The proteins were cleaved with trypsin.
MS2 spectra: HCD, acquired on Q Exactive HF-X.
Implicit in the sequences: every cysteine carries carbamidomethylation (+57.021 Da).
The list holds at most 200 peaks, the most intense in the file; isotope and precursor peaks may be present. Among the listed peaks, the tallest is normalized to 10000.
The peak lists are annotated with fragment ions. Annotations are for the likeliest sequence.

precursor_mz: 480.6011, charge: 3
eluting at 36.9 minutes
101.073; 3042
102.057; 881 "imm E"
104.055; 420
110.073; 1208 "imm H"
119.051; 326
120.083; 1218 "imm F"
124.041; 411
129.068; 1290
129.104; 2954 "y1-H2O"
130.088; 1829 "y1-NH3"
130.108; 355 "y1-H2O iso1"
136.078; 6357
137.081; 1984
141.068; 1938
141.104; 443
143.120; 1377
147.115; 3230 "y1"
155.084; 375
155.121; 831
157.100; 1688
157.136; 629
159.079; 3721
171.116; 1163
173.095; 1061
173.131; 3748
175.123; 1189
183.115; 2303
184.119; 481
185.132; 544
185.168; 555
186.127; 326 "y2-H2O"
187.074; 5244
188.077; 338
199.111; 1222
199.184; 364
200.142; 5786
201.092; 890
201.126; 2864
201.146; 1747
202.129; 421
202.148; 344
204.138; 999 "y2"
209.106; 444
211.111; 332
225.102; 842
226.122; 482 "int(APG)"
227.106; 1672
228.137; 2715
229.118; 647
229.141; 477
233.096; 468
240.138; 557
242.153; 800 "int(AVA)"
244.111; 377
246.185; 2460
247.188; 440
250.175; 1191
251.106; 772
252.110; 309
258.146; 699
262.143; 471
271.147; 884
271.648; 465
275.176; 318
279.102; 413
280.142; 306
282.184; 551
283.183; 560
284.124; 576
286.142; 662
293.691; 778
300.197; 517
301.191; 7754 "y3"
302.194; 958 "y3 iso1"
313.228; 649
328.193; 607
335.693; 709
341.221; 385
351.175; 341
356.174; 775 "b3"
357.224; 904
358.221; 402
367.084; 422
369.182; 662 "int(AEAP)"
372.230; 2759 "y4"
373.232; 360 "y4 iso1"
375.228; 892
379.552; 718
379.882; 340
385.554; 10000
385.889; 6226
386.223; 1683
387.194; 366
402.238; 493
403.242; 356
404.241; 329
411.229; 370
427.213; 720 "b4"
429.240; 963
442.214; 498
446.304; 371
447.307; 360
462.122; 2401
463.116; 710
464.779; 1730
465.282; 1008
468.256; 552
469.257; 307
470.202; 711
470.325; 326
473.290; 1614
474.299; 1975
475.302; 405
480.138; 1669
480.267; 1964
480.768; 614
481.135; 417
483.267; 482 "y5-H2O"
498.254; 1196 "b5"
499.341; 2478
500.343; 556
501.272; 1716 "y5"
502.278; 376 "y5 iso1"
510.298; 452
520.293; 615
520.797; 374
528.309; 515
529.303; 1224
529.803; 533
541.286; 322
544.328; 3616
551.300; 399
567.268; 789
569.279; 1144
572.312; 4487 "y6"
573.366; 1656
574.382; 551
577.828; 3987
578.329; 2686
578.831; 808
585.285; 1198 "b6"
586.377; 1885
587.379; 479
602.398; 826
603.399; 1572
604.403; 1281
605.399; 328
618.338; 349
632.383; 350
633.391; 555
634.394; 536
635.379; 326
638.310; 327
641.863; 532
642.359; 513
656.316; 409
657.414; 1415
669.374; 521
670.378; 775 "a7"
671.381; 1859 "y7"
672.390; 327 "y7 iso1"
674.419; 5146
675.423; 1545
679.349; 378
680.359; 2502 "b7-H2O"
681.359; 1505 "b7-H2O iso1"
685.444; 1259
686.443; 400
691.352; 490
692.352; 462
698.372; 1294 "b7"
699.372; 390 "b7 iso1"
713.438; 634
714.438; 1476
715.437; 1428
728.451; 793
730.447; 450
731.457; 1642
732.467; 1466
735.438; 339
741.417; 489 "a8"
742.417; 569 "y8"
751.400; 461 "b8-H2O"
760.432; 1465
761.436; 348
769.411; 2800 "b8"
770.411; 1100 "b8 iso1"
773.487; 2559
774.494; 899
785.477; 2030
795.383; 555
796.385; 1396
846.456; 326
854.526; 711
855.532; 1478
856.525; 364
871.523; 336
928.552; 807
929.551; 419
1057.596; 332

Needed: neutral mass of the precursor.
1438.781 Da, where the mass equals 3 times (m/z − 1.00728).

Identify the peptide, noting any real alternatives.
FAHAASLAVAEAPGK 99%

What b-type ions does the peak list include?
b3, b4, b5, b6, b7 and b8.

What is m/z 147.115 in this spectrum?
m/z 147.115, ion y1, the last residue (K), charge 1+.

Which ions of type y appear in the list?
y1, y2, y3, y4, y5, y6, y7 and y8.

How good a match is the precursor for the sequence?
Error in ppm: +17.1 (calculated m/z 480.5929).